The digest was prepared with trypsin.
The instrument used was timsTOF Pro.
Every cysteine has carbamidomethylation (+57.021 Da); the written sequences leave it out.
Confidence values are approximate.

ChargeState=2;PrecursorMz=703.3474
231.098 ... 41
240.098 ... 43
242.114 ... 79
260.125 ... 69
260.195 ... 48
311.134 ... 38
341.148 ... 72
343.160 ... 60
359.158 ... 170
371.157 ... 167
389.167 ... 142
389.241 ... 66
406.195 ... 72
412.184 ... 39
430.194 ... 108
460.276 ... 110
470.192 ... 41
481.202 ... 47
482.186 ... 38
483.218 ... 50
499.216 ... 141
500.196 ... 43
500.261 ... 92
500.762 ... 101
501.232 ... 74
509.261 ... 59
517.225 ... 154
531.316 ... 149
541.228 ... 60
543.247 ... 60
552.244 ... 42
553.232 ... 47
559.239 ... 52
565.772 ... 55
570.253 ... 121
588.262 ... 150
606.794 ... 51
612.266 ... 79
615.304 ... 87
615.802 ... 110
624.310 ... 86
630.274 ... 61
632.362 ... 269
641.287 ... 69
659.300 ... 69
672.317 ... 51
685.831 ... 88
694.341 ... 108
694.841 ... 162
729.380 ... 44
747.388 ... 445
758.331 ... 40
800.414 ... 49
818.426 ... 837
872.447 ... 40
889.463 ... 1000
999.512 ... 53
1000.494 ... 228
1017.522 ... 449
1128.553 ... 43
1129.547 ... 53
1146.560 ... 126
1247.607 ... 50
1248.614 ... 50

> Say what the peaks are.
231.10 TE internal
242.11 b3-H2O
260.13 b3
260.20 y2
341.15 TEQ-H2O internal
359.16 TEQ internal
371.16 b4-H2O
389.17 b4
389.24 y3
430.19 ATEQ internal
460.28 y4
499.22 b5-H2O
500.20 b5-NH3
500.26 y10-H2O++
500.76 y10-H2O++ isotope
509.26 y10++
517.23 b5
531.32 y5
570.25 b6-H2O
588.26 b6
615.30 y12-H2O++
615.80 y12-NH3++
624.31 y12++
632.36 y6
641.29 b7-H2O
659.30 b7
694.34 parent-H2O++
694.84 parent-H2O++ isotope
729.38 y7-H2O
747.39 y7
800.41 y8-H2O
818.43 y8
889.46 y9
999.51 y10-H2O
1000.49 y10-NH3
1017.52 y10
1128.55 y11-H2O
1129.55 y11-NH3
1146.56 y11
1247.61 y12
1248.61 y12 isotope

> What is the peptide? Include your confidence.
SATEQAADTAAELK (very high)

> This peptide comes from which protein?
Lea-1B' (D4NWG0), residues 23 to 36; the same sequence is also encoded elsewhere (other genes: 1).